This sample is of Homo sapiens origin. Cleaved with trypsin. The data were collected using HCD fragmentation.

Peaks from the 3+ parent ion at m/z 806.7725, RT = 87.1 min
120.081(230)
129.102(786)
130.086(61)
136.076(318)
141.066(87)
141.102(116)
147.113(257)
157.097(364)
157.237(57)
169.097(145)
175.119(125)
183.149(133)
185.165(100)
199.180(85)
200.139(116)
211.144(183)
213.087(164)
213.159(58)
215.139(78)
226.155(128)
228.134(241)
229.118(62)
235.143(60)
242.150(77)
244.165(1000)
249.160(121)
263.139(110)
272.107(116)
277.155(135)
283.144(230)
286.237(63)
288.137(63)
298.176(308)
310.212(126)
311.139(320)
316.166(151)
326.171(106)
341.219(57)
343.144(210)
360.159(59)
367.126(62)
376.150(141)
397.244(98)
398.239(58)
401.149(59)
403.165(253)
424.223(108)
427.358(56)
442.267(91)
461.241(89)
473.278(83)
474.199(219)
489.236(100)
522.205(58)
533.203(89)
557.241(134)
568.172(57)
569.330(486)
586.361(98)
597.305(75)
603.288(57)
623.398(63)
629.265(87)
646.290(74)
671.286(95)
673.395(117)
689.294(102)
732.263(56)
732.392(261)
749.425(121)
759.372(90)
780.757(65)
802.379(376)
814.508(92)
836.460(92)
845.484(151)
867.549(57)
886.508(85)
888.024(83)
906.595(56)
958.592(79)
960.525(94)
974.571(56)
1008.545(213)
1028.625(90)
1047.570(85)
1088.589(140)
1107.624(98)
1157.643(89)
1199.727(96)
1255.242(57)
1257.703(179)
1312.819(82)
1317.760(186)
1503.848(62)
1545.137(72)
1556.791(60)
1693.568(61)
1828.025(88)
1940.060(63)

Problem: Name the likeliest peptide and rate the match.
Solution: [Carbamyl]-IMDATNILVSPLVYLYPDIPK
Posterior probability: 0.99
Alternative assignments: none close

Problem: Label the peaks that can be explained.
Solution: 129.102 a1, 130.086 y1-17, 136.076 immonium Y, 147.113 y1, 157.097 b1, 183.149 internal-PL-28, 185.165 internal-LV-28, 200.139 internal-NI-28, 211.144 internal-PL, 213.087 internal-PD, 213.159 internal-LV, 226.155 y2-18, 228.134 internal-NI, 229.118 internal-DI, 235.143 internal-VY-28, 244.165 y2, 249.160 internal-YL-28, 263.139 internal-VY, 277.155 internal-YL, 288.137 b2, 298.176 internal-SPL, 310.212 internal-PLV, 326.171 internal-PDI, 341.219 internal-NIL, 376.150 internal-YPD, 397.244 internal-LVSP, 403.165 b3, 442.267 internal-TNIL, 473.278 internal-PLVY, 474.199 b4, 489.236 internal-LYPD, 557.241 b5-18, 569.330 y5, 586.361 internal-PLVYL, 671.286 b6-18, 689.294 b6, 732.392 y6, 749.425 internal-PLVYLY, 802.379 b7, 845.484 y7, 1008.545 y8, 1503.848 y13, 1556.791 b14-17

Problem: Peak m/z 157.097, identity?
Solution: At m/z 157.097 the ion is b1, which denotes the first residue (I), charge 1+.